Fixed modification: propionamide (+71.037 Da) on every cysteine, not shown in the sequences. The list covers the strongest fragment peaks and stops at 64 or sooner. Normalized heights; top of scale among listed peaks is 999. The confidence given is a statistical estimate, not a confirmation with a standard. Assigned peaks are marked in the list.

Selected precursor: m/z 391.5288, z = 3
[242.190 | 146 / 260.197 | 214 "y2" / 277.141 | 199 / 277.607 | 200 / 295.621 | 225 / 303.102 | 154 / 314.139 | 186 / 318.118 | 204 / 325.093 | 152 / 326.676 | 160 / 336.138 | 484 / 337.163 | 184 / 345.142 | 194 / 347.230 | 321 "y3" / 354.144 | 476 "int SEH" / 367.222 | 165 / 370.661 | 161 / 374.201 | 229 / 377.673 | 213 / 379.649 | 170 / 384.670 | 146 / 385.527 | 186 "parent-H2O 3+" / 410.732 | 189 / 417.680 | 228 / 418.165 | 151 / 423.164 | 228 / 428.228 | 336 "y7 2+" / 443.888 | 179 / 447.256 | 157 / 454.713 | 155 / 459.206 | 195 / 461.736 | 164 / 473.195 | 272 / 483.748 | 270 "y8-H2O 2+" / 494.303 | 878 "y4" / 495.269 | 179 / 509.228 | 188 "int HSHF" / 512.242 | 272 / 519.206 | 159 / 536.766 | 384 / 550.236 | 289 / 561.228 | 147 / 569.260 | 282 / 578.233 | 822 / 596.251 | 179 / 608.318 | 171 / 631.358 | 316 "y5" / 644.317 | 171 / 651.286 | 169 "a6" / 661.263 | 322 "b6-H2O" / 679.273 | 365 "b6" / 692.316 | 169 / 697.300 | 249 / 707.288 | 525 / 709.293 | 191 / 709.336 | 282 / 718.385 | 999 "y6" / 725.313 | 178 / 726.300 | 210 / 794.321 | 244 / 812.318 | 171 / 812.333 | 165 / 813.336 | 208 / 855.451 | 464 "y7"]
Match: TSEHSHFSLK
Certainty: 99%
Formula: C51H77N15O17 | Monoisotopic mass: 1171.5622 Da | Precursor mass error: +2.0 ppm | Bond coverage: 6 of 9 | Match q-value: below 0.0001 | Cleavage: one end was not made by the enzyme

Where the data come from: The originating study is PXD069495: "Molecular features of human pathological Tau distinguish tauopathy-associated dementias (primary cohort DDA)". The sample analysed here came from Homo sapiens. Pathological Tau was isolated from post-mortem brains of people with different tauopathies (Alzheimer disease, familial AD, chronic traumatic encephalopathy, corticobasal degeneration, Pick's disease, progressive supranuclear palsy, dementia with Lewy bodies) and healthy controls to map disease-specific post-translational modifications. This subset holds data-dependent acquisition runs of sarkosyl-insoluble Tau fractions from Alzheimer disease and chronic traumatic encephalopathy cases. Recorded for this sample: material: cerebral cortex; clinical group: chronic traumatic encephalopathy; extract: sarkosyl-insoluble fraction. Cleavage enzyme: trypsin. Analysis was carried out on timsTOF Pro.